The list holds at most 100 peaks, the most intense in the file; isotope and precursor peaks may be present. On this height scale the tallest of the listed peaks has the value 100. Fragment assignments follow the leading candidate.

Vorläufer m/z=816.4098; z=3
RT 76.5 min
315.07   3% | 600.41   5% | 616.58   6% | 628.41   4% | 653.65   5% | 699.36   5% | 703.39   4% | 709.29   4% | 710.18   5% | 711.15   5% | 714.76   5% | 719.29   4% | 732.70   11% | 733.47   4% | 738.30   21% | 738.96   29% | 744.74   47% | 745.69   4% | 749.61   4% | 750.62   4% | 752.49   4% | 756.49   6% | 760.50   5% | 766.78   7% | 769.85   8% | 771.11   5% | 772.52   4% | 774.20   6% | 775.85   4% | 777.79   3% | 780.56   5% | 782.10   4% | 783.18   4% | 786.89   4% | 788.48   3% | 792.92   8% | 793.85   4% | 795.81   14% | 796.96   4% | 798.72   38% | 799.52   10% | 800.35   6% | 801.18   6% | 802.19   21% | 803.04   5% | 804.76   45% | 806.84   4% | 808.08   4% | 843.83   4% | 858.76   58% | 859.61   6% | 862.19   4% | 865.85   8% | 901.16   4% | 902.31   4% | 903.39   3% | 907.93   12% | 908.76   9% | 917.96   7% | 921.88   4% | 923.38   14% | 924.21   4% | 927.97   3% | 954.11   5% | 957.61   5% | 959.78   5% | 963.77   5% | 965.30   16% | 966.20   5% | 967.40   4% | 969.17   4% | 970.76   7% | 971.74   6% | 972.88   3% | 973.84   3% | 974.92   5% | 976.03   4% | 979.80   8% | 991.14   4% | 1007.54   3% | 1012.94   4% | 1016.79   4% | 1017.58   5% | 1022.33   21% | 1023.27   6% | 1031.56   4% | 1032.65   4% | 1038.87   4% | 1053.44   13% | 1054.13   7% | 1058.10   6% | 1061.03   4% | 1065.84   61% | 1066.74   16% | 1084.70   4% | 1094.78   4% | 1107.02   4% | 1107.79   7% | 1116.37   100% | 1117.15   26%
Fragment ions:
ion	m/z
y5	628.41
y14²⁺	802.19
y15²⁺	858.76
y16²⁺	907.93
y17²⁺	965.30
y18²⁺	1022.33
y19²⁺	1065.84
y20²⁺	1116.37
y20³⁺	744.74
b15²⁺	795.81
y14-H2O²⁺	792.92
Interpretation: SETSNNVLALLAQTFDDKTHSR [very high]
Calculated mass: 2446.2088 Da
Precursor mass error: -0.5 ppm
Intensity explained: 38%
Specificity: one end was not made by the enzyme

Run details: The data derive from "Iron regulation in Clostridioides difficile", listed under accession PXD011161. Organism of origin: Clostridioides difficile 050-P50-2011. Sample details: material: cells (cytoplasmic proteome); genotype: wild type; treatment: low iron; dose: 0.2 µM iron; time: exponential growth phase; medium: Clostridium difficile minimal medium (CDMM). Proteins were cut into peptides with trypsin. These are CID spectra acquired on LTQ Orbitrap Elite. Low-resolution MS/MS; allow 0.5 m/z on fragment masses.